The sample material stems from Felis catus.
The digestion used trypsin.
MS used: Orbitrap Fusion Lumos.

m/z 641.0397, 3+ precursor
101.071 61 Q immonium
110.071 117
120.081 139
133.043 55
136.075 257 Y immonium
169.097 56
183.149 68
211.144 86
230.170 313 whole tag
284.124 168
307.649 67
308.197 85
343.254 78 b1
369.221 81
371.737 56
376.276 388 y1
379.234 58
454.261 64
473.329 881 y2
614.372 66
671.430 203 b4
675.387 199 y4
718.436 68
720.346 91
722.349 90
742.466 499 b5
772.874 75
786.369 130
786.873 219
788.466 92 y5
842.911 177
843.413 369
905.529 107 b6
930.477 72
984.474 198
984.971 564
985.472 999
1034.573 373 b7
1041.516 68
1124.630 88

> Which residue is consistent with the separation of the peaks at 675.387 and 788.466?
Subtraction gives 113.079, which matches the residue mass of leucine or isoleucine (L/I) (113.084).

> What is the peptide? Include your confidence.
(tmt)-LISQAYEVLSDPK(tmt)
Posterior probability: 0.99

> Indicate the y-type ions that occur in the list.
y1, y2, y4 and y5.

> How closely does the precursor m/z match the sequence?
The calculated value is m/z 641.0397, and the resulting error is -0.1 ppm.

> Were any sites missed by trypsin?
Missed cleavages: none.